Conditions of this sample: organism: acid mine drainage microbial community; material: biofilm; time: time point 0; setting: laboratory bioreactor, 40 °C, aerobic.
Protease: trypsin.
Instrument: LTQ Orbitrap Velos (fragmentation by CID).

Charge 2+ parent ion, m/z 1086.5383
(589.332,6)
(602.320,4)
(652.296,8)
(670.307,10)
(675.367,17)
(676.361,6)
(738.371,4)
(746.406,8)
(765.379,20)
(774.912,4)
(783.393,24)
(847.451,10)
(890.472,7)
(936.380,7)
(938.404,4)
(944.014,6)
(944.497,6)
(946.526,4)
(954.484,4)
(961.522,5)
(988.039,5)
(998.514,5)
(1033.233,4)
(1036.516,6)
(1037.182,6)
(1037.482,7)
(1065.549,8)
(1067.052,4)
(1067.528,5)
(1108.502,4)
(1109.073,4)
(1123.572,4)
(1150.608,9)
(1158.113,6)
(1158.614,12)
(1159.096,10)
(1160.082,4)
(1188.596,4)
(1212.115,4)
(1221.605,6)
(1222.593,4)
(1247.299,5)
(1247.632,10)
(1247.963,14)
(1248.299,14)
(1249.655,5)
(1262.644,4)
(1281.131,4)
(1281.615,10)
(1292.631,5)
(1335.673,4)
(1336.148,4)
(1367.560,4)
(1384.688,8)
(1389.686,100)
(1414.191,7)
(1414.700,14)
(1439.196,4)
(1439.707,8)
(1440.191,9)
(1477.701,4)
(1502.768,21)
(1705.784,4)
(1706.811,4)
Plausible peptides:
1) YTYEILPAMEAGMIVLSDR [0.90]
Chemical formula: C97H154N22O30S2; Monoisotopic mass: 2171.0643 Da; Mass error: -1.0 ppm; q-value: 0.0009; Order not fixed by the main ion series: Y1-T2, Y3-I5, M9-E10, G12-I14, V15-R19
Identified fragments:
| m/z | ion |
|---|---|
| 1389.686 | y13 |
| 783.393 | b6 |
| 1502.768 | y14 |
| 765.379 | b6-18 |
| 670.307 | b5 |
| 652.296 | b5-18 |
| 890.472 | y8 |
| 589.332 | y5 |
| 944.497 | y9-17 |
| 1221.605 | y11 |
| 1292.631 | y12 |
| 961.522 | y9 |
| 954.484 | y17^2+ |